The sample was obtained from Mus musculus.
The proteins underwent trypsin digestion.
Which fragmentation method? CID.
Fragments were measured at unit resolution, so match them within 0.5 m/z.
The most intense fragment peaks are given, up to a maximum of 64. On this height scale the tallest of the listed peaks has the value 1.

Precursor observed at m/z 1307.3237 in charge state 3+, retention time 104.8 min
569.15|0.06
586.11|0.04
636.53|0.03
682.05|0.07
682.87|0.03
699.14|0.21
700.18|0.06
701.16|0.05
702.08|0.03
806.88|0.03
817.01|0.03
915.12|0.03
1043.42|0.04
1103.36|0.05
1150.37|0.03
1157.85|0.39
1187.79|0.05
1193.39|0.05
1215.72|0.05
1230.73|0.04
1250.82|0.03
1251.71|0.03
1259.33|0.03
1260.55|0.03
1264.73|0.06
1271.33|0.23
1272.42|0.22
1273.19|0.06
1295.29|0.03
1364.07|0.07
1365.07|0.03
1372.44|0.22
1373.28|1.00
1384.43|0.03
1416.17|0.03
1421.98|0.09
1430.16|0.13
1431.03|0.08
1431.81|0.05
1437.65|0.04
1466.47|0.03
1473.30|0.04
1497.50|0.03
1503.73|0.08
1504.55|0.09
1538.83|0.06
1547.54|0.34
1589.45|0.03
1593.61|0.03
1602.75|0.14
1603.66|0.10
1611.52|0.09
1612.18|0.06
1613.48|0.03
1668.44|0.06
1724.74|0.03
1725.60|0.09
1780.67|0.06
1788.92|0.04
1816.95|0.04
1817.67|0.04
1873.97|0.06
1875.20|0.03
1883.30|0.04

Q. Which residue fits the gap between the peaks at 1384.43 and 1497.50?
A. The interval measures 113.07 and matches leucine or isoleucine (L/I), residue mass 113.08.

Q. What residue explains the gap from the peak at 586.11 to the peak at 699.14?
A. Gap: 113.03 | Match: leucine or isoleucine (L/I) | Residue mass: 113.08

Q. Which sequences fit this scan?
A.
  [+42.0106]-STIQNLQSFDPFADATK[+229.1629]GDDLLPAGTEDYIHIR, 0.99

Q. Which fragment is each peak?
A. 1103.36 (y9) | 1271.33 (y11) | 1384.43 (y12) | 1497.50 (y13) | 806.88 (y14++) | 1157.85 (y19++) | 1372.44 (y23++) | 1430.16 (y24++) | 1503.73 (y25++) | 1547.54 (y26++) | 1611.52 (y27++) | 1724.74 (y29++) | 1788.92 (y30++) | 586.11 (b5) | 699.14 (b6) | 1373.28 (b23++) | 1437.65 (b25++) | 1816.95 (b31++) | 682.05 (b6-NH3) | 1589.45 (b14-NH3) | 1602.75 (y27-NH3++ or y27-H2O++) | 682.87 (b6-NH3 isotope) | 700.18 (b6 isotope) | 1272.42 (y11 isotope)

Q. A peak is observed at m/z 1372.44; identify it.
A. Ion y23++ is the peak at m/z 1372.44: the last 23 residues (PFADATKGDDLLPAGTEDYIHIR), charge 2+.